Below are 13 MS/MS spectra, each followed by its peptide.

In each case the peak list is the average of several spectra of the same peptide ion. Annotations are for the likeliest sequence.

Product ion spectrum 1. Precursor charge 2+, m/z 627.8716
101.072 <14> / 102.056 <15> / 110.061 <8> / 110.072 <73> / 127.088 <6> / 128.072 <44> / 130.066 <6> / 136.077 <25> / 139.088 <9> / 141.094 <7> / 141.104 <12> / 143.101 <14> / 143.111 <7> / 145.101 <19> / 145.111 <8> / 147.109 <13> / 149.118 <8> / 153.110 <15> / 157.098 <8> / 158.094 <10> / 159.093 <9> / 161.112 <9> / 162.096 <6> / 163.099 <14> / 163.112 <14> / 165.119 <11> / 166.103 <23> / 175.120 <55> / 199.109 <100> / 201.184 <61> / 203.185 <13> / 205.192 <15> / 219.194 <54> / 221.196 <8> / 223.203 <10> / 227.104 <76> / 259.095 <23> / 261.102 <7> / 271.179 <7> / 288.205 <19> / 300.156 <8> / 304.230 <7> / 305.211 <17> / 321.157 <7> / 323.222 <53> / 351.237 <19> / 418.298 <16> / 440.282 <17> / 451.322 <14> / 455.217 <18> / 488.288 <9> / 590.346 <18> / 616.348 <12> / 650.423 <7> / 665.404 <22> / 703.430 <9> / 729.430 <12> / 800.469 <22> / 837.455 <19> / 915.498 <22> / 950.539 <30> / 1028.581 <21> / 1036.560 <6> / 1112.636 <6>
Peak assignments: Y immonium (136.077), y1-NH3+ (158.094), y1+ (175.120), cleaved tag (305.211), y2-NH3+ (321.157), b1+ (418.298), b3+ (590.346), y5+ (665.404), b4+ (703.430), y7+ (837.455)
Candidate: (itraq8)-LGDIITYR
Estimated confidence: 0.90
Cleavages seen: 4 of 7

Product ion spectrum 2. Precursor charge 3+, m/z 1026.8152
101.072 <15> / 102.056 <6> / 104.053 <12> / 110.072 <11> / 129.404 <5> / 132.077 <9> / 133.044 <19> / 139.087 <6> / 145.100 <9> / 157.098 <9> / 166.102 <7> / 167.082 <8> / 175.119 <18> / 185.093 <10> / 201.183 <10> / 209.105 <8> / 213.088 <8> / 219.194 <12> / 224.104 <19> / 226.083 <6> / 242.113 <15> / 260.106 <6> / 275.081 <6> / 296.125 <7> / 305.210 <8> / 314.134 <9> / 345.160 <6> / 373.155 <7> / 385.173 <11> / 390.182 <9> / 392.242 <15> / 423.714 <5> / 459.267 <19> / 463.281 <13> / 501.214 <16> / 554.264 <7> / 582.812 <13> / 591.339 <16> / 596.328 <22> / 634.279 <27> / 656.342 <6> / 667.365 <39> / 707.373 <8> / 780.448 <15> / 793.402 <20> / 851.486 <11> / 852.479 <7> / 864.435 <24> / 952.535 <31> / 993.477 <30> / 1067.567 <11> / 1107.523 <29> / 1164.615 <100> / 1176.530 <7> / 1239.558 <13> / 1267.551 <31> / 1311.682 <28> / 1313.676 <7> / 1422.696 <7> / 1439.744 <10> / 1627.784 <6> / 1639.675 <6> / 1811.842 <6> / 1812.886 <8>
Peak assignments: Q immonium (101.072), E immonium (102.056), M immonium (104.053), H immonium (110.072), C(cam) immonium (133.044), int(PS-CO) (157.098), int(PS-H2O) (167.082), y1+ (175.119), int(PS) (185.093), int(AH) (209.105), int(PD) (213.088), int(PSG-H2O) (224.104), int(PSG) (242.113), int(MQ) (260.106), int(NC(cam)) (275.081), int(PDT-H2O) (296.125), cleaved tag (305.210), int(PDT) (314.134), int(PSGM) (373.155), int(PDTA) (385.173), b1+ (392.242), y4+ (459.267), b2+ (463.281), int(PSGMQ) (501.214), y11++ (582.812), b3+ (591.339), y5+ (596.328), y12++ (656.342), y6+ (667.365), y7+ (780.448), b5+ (793.402), y8+ (851.486), y8+ 13C (852.479), b6+ (864.435), y9+ (952.535), b7+ (993.477), y10+ (1067.567), b8+ (1107.523), y11+ (1164.615), a9+ (1239.558), b9+ (1267.551), y12+ (1311.682), y13-NH3+ (1422.696), y13+ (1439.744), y15+ (1627.784), b13+ (1639.675)
Candidate: (itraq8)-SAQDSAENC(cam)PSGMQFPDTAIAHANVR
Estimated confidence: 0.99
Cleavages seen: 20 of 25

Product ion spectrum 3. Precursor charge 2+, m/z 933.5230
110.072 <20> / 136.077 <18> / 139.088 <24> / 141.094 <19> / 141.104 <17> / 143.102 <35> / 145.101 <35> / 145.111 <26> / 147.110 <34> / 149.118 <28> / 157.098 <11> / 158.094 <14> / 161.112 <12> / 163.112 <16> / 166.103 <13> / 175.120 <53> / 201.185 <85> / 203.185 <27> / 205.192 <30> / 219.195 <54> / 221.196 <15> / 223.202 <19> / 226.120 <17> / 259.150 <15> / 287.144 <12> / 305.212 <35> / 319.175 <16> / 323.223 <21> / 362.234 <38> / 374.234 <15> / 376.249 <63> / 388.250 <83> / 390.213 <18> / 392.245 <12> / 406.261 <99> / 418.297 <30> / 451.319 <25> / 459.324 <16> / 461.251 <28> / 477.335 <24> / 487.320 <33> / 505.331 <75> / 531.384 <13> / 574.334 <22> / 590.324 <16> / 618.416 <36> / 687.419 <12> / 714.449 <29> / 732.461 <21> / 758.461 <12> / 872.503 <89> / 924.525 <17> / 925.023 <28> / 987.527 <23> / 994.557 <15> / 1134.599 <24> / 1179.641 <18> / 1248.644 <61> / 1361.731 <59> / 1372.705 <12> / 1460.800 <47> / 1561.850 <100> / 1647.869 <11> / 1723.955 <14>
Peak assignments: y1-NH3+ (158.094), y1+ (175.120), cleaved tag (305.212), y3+ (319.175), y4+ (390.213), b1+ (406.261), y5+ (461.251), a2+ (477.335), b2-H2O+ (487.320), b2+ (505.331), y6+ (574.334), b3+ (618.416), y7+ (687.419), b4-H2O+ (714.449), b4+ (732.461), y8+ (758.461), y9+ (872.503), precursor-H2O++ (924.525), precursor-NH3++ (925.023), y10+ (987.527), b6+ (994.557), y11+ (1134.599), b8+ (1179.641), y12+ (1248.644), y13+ (1361.731), y14+ (1460.800)
Candidate: (itraq8)-TVINFDNAIIAAGSR
Estimated confidence: 0.99
Cleavages seen: 13 of 14

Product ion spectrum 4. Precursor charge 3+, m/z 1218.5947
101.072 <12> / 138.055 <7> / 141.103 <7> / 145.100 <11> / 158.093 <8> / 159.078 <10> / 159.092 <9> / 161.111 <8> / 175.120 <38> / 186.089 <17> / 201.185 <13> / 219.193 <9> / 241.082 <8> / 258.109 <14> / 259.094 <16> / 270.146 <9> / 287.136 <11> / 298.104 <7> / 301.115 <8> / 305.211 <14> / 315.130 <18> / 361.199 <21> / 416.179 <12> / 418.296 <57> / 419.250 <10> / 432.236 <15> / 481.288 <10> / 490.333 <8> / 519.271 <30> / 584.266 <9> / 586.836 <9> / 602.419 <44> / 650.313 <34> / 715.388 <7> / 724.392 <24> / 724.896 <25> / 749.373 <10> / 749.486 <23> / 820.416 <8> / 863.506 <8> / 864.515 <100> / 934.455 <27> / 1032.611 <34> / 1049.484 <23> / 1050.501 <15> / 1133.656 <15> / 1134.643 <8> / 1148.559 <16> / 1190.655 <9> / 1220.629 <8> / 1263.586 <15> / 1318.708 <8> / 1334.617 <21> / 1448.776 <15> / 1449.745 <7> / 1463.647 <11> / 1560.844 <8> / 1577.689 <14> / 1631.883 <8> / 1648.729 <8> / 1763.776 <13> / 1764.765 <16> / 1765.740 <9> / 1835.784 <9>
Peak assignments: Q immonium (101.072), y1-NH3+ (158.093), int(TG) (159.078), W immonium (159.092), y1+ (175.120), int(GQ) (186.089), int(QE) (258.109), int(PAT) (270.146), int(TGQ) (287.136), int(DAN) (301.115), cleaved tag (305.211), int(GQE) (315.130), y2+ (361.199), int(TGQE) (416.179), b1+ (418.296), y3+ (432.236), y4+ (519.271), int(PATGQE) (584.266), b3+ (602.419), y5+ (650.313), y6+ (749.373), b4+ (749.486), y7+ (820.416), b5+ (864.515), y8+ (934.455), b7+ (1032.611), y9+ (1049.484), y9+ 13C (1050.501), b8+ (1133.656), b8+ 13C (1134.643), y10+ (1148.559), b9+ (1190.655), y11+ (1263.586), b10+ (1318.708), y12+ (1334.617), y13+ (1463.647), b12+ (1560.844), y14+ (1577.689), b13+ (1631.883), y15+ (1648.729), y16+ (1763.776), y16+ 13C (1764.765), y16+ 13C2 (1765.740)
Candidate: (itraq8)-LAIFDPATGQEIASTADANEADVDNAVMSAWR
Estimated confidence: 0.99
Cleavages seen: 26 of 31

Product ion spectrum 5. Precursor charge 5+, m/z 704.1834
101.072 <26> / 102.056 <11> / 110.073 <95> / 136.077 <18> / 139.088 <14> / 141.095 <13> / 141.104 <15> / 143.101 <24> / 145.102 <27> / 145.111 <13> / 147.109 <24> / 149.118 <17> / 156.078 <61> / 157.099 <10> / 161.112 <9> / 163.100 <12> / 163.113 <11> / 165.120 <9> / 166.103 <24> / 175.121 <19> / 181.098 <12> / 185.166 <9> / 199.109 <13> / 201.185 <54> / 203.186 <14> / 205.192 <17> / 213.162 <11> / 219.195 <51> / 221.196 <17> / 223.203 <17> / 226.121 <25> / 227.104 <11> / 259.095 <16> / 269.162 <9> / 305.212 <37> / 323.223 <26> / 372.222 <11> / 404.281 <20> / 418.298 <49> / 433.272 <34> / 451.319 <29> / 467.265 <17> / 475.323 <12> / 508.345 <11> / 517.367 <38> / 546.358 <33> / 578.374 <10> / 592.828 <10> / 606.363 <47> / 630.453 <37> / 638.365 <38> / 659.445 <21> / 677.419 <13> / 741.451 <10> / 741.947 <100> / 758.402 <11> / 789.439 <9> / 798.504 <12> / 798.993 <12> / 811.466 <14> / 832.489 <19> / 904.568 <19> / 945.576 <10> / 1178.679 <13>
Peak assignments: Q immonium (101.072), E immonium (102.056), H immonium (110.073), y1+ (156.078), y2+ (269.162), cleaved tag (305.212), b1+ (404.281), y4+ (467.265), b2+ (475.323), b3+ (546.358), b8++ (592.828), b4+ (659.445), b11-H2O++ (758.402), y12++ (811.466)
Candidate: (itraq8)-VAALLC(cam)HDTFTHPQPTAPEVQK(itraq8)PTLH
Estimated confidence: 0.90
Cleavages seen: 9 of 25

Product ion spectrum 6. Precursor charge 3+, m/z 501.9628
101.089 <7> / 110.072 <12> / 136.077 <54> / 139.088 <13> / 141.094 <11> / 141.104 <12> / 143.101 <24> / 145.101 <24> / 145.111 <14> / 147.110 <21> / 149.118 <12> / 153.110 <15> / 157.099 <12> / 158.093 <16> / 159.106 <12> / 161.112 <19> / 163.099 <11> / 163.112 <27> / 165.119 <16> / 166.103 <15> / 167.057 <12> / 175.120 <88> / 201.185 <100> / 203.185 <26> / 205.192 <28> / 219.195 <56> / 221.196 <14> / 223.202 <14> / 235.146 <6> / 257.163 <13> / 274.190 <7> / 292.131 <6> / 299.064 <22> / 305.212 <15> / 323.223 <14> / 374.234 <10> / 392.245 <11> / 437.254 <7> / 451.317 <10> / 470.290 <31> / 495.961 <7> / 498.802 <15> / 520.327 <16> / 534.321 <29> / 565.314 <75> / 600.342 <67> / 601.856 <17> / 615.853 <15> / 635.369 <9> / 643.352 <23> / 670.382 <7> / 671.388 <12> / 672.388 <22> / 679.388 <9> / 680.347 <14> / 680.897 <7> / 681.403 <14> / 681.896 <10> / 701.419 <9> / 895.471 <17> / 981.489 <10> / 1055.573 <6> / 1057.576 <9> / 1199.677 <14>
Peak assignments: Y immonium (136.077), y1-NH3+ (158.093), y1+ (175.120), y2-NH3+ (257.163), y2+ (274.190), int(GAY) (292.131), cleaved tag (305.212), b1+ (392.245), y3+ (437.254), b3++ (470.290), precursor-H2O+++ (495.961), b4++ (498.802), b5++ (534.321), y5+ (565.314), b6++ (615.853), y6+ (680.347)
Candidate: (itraq8)-SK(itraq8)DGAYVR
Estimated confidence: 0.99
Cleavages seen: 7 of 7

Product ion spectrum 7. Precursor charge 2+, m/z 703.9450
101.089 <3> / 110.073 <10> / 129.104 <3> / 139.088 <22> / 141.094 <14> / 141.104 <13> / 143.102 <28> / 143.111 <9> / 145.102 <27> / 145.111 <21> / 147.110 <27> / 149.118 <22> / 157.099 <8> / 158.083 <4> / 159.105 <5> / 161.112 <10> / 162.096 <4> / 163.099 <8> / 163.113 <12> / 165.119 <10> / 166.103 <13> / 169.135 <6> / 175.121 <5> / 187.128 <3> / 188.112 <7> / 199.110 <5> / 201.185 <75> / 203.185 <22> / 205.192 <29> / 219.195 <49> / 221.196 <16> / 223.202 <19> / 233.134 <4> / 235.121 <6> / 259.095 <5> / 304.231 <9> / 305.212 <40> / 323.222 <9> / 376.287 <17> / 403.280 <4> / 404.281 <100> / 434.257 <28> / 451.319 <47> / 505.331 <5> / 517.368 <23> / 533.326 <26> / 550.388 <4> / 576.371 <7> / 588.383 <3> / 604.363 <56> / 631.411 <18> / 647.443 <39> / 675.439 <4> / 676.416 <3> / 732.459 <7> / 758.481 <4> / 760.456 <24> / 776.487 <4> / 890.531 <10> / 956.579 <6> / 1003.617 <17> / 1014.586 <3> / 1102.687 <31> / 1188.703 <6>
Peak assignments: cleaved tag (305.212), a1+ (376.287), b1+ (404.281), y1+ (451.319), b2+ (517.368), y2+ (550.388), b3+ (631.411), y3+ (647.443), a4+ (732.459), y4-H2O+ (758.481), b4+ (760.456), y4+ (776.487), y5+ (890.531), b6+ (956.579), y6+ (1003.617)
Candidate: (itraq8)-VINEPVK(itraq8)
Estimated confidence: 0.99
Cleavages seen: 6 of 6

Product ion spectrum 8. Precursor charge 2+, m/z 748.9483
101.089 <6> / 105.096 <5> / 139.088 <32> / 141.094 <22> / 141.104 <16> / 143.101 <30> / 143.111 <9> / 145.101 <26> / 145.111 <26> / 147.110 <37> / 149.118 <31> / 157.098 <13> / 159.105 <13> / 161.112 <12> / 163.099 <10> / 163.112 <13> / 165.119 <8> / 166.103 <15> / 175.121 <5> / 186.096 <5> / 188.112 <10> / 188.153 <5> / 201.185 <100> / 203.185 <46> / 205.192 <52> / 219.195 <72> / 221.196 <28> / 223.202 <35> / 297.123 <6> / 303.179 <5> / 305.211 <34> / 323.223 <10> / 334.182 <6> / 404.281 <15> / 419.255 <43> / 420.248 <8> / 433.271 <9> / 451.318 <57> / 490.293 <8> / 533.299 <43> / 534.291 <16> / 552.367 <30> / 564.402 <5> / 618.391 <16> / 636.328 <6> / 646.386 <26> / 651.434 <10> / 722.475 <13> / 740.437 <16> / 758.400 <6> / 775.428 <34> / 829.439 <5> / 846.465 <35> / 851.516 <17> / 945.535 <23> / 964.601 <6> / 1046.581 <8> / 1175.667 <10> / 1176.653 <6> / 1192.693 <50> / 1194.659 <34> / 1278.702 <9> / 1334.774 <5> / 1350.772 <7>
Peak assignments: cleaved tag (305.211), b1+ (419.255), y1+ (451.318), b2+ (533.299), y2+ (552.367), a3+ (618.391), b3+ (646.386), y3+ (651.434), y4+ (722.475), precursor-NH3++ (740.437), b4-NH3+ (758.400), b4+ (775.428), b5-NH3+ (829.439), b5+ (846.465), y5+ (851.516), b6+ (945.535), y6+ (964.601), b7+ (1046.581)
Candidate: (itraq8)-NNIEAVTK(itraq8)
Estimated confidence: 0.99
Cleavages seen: 7 of 7

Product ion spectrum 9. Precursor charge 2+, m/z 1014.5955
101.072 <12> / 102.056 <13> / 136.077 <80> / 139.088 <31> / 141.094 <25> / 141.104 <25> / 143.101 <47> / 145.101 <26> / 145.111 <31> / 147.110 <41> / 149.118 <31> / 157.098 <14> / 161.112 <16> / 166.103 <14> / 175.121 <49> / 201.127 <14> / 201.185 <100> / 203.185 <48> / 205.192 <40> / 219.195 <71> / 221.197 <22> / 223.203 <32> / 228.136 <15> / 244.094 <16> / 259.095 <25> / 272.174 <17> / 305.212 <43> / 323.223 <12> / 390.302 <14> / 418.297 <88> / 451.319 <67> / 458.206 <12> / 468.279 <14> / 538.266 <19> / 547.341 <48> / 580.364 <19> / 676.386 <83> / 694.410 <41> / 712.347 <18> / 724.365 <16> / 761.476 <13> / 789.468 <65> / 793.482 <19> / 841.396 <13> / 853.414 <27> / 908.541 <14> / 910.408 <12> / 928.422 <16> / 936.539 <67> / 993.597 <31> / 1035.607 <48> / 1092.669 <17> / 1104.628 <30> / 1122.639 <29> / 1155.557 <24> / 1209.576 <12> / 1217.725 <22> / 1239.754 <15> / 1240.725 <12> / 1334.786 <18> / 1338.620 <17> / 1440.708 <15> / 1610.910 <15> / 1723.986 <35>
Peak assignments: E immonium (102.056), cleaved tag (305.212), a1+ (390.302), b1+ (418.297), y1+ (451.319), b2+ (547.341), y2+ (580.364), b3+ (676.386), y3+ (694.410), a4+ (761.476), b4+ (789.468), y4+ (793.482), a5+ (908.541), b5+ (936.539), y6+ (993.597), b6+ (1035.607), y7+ (1092.669), b7-H2O+ (1104.628), b7+ (1122.639), b8-H2O+ (1217.725), y8+ (1239.754), b9+ (1334.786), y11+ (1610.910)
Candidate: (itraq8)-LEELFVSLVNEK(itraq8)
Estimated confidence: 0.99
Cleavages seen: 11 of 11

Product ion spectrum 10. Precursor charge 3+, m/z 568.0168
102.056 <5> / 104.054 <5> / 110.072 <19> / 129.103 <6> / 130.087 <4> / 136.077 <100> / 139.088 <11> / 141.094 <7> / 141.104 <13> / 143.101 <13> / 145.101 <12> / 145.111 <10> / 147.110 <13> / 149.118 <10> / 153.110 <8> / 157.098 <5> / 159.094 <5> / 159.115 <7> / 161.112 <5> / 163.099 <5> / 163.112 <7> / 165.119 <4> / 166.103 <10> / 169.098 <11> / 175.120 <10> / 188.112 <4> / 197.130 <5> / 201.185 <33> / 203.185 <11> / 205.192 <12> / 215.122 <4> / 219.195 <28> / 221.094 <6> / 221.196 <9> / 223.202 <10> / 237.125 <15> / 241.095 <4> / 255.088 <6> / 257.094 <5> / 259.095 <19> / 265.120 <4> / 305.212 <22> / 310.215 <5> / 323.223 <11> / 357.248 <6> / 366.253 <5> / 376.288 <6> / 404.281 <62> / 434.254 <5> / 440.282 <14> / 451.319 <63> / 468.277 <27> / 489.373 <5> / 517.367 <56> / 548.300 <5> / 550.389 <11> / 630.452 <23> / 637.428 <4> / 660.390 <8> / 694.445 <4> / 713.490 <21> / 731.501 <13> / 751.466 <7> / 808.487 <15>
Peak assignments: Y immonium (136.077), int(YG) (221.094), int(TY-CO) (237.125), int(TY) (265.120), cleaved tag (305.212), a1+ (376.288), b1+ (404.281), y1+ (451.319), a2+ (489.373), b2+ (517.367), y2+ (550.389), b3+ (630.452), y3+ (637.428), y4+ (694.445), b4-H2O+ (713.490), b4+ (731.501), y5+ (751.466), y6+ (808.487)
Candidate: (itraq8)-VLITYGGGSVK(itraq8)
Estimated confidence: 0.99
Cleavages seen: 10 of 10

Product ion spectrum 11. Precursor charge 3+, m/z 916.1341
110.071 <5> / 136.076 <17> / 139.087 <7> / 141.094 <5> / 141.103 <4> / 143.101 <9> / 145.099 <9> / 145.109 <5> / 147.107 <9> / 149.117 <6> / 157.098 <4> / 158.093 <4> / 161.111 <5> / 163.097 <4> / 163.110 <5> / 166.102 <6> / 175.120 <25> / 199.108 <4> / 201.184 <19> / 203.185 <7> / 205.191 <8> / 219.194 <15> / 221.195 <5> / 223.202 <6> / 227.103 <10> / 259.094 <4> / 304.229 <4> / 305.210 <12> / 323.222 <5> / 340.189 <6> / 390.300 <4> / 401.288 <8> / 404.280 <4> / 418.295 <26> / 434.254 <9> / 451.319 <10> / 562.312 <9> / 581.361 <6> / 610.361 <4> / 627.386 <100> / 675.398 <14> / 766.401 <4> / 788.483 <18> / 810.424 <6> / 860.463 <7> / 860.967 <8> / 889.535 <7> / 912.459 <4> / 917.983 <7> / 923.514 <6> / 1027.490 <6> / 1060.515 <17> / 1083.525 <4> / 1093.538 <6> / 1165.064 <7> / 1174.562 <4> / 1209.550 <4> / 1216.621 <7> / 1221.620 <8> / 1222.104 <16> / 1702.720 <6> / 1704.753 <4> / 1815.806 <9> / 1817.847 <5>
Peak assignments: Y immonium (136.076), y1-NH3+ (158.093), y1+ (175.120), int(PE-CO) (199.108), int(PE) (227.103), cleaved tag (305.210), int(PEI) (340.189), a1+ (390.300), y3+ (401.288), b1+ (418.295), b2+ (581.361), y5-NH3+ (610.361), y5+ (627.386), y14++ (860.463), y14++ 13C (860.967), b5+ (912.459), y15++ (917.983), b6+ (1027.490), b15++ (1060.515), y18++ (1083.525), y19++ (1165.064), b7+ (1174.562), y10+ (1216.621)
Candidate: (itraq8)-LYSEDDFLSRPEFTDPEILR
Estimated confidence: 0.90
Cleavages seen: 9 of 19

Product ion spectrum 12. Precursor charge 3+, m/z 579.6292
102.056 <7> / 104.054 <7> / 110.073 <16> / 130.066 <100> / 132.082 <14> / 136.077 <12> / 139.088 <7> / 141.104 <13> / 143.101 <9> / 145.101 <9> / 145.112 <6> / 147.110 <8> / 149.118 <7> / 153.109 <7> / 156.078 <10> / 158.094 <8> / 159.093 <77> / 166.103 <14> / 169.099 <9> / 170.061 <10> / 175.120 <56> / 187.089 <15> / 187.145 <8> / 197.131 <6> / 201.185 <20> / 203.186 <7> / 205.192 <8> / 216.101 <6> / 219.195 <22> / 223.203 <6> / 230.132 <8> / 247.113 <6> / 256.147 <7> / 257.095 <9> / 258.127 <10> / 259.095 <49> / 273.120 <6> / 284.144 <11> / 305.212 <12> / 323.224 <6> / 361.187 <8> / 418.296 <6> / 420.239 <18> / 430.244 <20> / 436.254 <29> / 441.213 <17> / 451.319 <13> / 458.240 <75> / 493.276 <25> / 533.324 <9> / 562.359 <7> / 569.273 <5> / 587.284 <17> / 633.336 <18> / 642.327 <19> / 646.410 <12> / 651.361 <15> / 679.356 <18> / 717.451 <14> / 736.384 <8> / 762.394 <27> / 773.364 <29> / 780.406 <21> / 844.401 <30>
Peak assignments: E immonium (102.056), M immonium (104.054), int(PA-CO) (141.104), y1-NH3+ (158.094), W immonium (159.093), int(PA) (169.099), y1+ (175.120), int(AW-CO) (230.132), int(AW) (258.127), y2-NH3+ (273.120), cleaved tag (305.212), y3+ (361.187), b1+ (436.254), y4-NH3+ (441.213), y4+ (458.240), b2+ (493.276), y5-H2O+ (569.273), y5+ (587.284), a3+ (651.361), b3+ (679.356), b4-H2O+ (762.394), y6+ (773.364), b4+ (780.406), y7+ (844.401)
Candidate: (itraq8)-MGWTIAWEPADR
Estimated confidence: 0.99
Cleavages seen: 10 of 11

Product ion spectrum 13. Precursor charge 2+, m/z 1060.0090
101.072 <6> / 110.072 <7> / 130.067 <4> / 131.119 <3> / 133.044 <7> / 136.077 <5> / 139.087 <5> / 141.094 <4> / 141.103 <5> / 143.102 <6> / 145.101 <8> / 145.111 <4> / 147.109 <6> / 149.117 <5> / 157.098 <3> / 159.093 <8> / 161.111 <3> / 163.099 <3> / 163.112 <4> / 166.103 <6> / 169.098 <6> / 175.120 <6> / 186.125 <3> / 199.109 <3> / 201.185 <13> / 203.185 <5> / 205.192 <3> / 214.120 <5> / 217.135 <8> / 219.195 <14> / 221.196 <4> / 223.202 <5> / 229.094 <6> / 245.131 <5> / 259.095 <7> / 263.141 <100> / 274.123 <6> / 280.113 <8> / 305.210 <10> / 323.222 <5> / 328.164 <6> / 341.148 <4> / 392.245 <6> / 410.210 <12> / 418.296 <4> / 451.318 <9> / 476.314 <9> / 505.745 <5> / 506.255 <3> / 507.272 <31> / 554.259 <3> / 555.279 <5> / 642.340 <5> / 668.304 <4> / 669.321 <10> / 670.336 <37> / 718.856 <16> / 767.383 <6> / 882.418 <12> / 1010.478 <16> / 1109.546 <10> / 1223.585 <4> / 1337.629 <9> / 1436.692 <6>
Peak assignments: Q immonium (101.072), C(cam) immonium (133.044), Y immonium (136.077), int(VN-CO) (186.125), int(VN) (214.120), int(NN) (229.094), y2-H2O+ (245.131), y2+ (263.141), int(LC(cam)) (274.123), cleaved tag (305.210), int(VNN) (328.164), int(PN(deam)Q) (341.148), b1+ (392.245), y3+ (410.210), b2+ (507.272), int(PN(deam)QVN) (554.259), a3+ (642.340), int(PN(deam)QVNN) (668.304), b3+ (670.336), b4+ (767.383), b5+ (882.418), b6+ (1010.478), b7+ (1109.546), b8+ (1223.585), b9+ (1337.629), b10+ (1436.692)
Candidate: (itraq8)-SDYPN(deam)QVNNVLC(cam)FPF
Estimated confidence: 0.99
Cleavages seen: 12 of 14

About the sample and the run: Sampled organism(s): Escherichia coli. Spectra were acquired by HCD fragmentation.